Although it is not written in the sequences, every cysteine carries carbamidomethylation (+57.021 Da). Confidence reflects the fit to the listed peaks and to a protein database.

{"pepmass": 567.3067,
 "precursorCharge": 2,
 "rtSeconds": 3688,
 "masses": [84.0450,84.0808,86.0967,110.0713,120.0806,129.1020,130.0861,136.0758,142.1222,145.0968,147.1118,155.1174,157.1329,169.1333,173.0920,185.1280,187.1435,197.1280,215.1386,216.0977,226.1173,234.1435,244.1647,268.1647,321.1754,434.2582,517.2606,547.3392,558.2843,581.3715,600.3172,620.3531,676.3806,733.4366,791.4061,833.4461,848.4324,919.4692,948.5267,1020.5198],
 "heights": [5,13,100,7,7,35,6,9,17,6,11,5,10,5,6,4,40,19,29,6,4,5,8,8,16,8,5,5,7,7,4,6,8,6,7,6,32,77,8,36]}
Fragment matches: y1 +K at 147.1118; y2 +S at 234.1435; y3 +S at 321.1754; y4 +L at 434.2582; y5 +L at 547.3392; y6 +E at 676.3806; y7 +D at 791.4061; y8 +G at 848.4324; y9 +A at 919.4692; y10 +T at 1020.5198; b2 +IT at 215.1386; y1-H2O at 129.1020; y1-NH3 at 130.0861; b2-H2O at 197.1280; b3-H2O at 268.1647; a2 at 187.1435; internal TA-CO at 145.0968; internal TA at 173.0920; imm. E-H2O at 84.0450; imm. K-NH3 at 84.0808; imm. L/I at 86.0967
Match: ITAGDELLSSK
How sure: 0.99
Modifications: none; Mass error: +1.1 ppm; Intensity explained: 78%; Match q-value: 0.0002; Source protein: OsmC family protein (JAY77_12175, A0A9E4TT07); Measured neutral mass: 1132.599 Da; Stretches of unproven order: none

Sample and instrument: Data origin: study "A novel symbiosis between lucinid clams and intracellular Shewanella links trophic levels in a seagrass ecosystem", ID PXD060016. Metaproteomic study of gill tissue from the lucinid clam Loripes orbiculatus collected in intertidal seagrass meadows at two sites, characterising the sulfur-oxidizing symbiont and a novel intracellular Shewanella symbiont. Twenty specimens (10 per site) were analysed. Sample details: organism: Loripes orbiculatus with symbionts (Candidatus Thiodiazotropha taylori, Shewanella sp.); material: gill tissue; setting: intertidal seagrass sediment. The peptides result from digestion with trypsin. Fragment spectra were generated by HCD and measured on Q Exactive HF.